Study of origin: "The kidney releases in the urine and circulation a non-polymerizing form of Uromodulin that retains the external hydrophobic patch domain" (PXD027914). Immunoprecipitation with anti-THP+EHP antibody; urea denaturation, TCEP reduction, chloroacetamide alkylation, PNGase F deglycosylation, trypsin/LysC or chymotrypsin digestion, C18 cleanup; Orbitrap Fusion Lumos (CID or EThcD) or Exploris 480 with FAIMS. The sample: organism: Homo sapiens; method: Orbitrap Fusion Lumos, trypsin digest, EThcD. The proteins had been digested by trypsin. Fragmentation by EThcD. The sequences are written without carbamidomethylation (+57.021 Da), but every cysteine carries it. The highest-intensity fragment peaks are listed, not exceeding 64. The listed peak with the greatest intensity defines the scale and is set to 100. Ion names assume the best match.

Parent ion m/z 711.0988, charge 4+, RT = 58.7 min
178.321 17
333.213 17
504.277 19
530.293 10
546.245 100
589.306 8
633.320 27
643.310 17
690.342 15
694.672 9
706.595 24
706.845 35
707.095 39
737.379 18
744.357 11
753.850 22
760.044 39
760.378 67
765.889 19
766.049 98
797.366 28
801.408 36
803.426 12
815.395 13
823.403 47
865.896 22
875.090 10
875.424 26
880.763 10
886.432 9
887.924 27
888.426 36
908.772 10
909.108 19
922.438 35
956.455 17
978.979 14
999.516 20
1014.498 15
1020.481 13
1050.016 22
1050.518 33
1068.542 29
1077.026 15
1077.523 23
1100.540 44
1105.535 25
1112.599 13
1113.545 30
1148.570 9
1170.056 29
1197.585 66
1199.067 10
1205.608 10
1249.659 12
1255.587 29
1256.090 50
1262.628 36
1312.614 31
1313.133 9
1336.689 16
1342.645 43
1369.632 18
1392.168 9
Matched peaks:
546.245: y4
766.049: b22+++
760.378: y6
1197.585: c11
1256.090: z23++ isotope
823.403: z15++
1100.540: c21++
1342.645: c25++
707.095: p-NH3++++ isotope
888.426: z16++ isotope
1262.628: c24++
922.438: c17++
706.845: p-NH3++++
1050.518: c20++ isotope
1312.614: c12
1113.545: y20++
1068.542: c10
1255.587: z23++
1170.056: z21++
797.366: c15++
633.320: c6
887.924: z16++
875.424: z24+++ isotope
1105.535: z20++
706.595: p-H2O++++
1077.523: z19++ isotope
865.896: c16++
1050.016: c20++
753.850: c14++
999.516: z9
504.277: c5
765.889: z14++
909.108: z25+++ isotope
737.379: z13++
1369.632: c13
333.213: c3
956.455: z17++
643.310: z5
1336.689: z12
1014.498: c19++
690.342: c7
1077.026: z19++
978.979: c18++
815.395: z7
1020.481: z18++
1112.599: z10
803.426: c8
1249.659: z11
744.357: z6
908.772: z25+++
875.090: z24+++
1205.608: c23++
694.672: b20+++
1148.570: b22++
886.432: z8
What it could be: {"TTLNGEGLQHEDGHSHILAATIPNCR": "50%", "TTLNGEGLQHEDGHSHLLAATIPNCR": "50%"}